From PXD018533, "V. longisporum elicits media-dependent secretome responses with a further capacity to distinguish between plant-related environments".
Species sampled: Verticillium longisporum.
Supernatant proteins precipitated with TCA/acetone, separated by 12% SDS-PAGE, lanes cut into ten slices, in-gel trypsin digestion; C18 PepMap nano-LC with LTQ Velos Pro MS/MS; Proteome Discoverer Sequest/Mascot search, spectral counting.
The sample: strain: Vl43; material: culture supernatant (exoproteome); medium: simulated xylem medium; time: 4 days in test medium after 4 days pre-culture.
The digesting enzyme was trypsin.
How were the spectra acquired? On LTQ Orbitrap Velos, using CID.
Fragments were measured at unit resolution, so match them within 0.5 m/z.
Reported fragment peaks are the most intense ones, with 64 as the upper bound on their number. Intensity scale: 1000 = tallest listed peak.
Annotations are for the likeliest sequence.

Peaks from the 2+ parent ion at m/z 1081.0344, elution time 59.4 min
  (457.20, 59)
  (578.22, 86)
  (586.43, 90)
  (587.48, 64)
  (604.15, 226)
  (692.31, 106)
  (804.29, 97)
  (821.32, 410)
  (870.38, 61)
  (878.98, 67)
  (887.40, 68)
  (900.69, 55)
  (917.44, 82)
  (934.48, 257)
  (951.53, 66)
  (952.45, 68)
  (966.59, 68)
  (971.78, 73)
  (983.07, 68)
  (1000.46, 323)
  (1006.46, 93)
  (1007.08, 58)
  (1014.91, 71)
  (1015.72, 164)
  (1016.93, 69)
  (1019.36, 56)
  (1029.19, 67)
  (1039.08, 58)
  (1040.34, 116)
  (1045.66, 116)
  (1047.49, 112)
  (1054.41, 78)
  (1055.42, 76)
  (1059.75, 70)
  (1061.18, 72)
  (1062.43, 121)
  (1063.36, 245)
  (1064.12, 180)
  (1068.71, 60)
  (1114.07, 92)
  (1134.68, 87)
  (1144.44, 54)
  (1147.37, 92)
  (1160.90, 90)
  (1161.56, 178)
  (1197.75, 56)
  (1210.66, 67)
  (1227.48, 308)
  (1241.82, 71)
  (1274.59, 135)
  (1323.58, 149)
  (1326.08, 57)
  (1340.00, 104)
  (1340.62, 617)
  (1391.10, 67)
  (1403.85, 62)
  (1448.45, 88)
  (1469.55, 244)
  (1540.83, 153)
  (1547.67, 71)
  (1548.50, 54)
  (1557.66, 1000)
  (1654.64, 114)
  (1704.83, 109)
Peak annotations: 457.20 b4+, 578.22 y5+, 586.43 b5-H2O+, 604.15 b5+, 692.31 y6+, 804.29 y7-NH3+, 821.32 y7+, 870.38 b8-NH3+, 887.40 b8+, 917.44 y8-NH3+, 934.48 y8+, 1000.46 b9+, 1047.49 y9+, 1144.44 y10-NH3+, 1161.56 y10+, 1210.66 b11-NH3+, 1227.48 b11+, 1274.59 y11+, 1323.58 b12-NH3+, 1340.62 b12+, 1469.55 b13+, 1540.83 y14-NH3+, 1557.66 y14+, 1654.64 b15+, 1704.83 y15+
Best candidate: ITQNFPGEINLIENAC(pam)NSL (likely)
Neutral mass: 2160.054 Da